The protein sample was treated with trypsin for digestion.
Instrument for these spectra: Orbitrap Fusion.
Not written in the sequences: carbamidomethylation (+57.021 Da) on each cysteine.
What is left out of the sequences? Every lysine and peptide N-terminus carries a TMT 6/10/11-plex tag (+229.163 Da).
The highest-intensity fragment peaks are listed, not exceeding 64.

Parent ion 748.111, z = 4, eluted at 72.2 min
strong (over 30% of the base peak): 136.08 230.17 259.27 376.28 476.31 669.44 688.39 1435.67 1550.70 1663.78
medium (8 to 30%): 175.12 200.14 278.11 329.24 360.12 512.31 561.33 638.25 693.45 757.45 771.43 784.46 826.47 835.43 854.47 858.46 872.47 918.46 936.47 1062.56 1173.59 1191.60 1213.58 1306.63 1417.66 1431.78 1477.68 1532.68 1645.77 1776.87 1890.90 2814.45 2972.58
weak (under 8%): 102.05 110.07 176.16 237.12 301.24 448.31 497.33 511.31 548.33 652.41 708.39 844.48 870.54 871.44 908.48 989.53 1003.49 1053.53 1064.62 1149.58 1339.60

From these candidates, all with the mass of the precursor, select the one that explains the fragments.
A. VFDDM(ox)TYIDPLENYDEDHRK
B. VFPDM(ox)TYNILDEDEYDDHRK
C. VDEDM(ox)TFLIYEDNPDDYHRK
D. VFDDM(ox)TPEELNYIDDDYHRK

Choice B, VFPDM(ox)TYNILDEDEYDDHRK.

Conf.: 99%
Annotation: {"669.44": "y3", "688.39": "b4", "476.31": "b2", "1663.78": "y11", "136.08": "imm. Y", "230.17": "whole tag", "1550.70": "y10", "376.28": "y1", "1435.67": "y9", "1191.60": "y7", "936.47": "b6", "835.43": "b5", "918.46": "b6-18", "329.24": "b1", "784.46": "y4", "1417.66": "y9-18", "1890.90": "y13", "771.43": "b5-64", "872.47": "b6-64", "1306.63": "y8", "1062.56": "y6", "1645.77": "y11-18", "1776.87": "y12", "360.12": "internal PDM(ox)", "1213.58": "b8", "278.11": "internal YN", "1532.68": "y10-18", "1173.59": "y7-18", "110.07": "imm. H", "652.41": "y3-17", "301.24": "a1", "1149.58": "b8-64", "448.31": "a2", "908.48": "a6", "102.05": "imm. E"}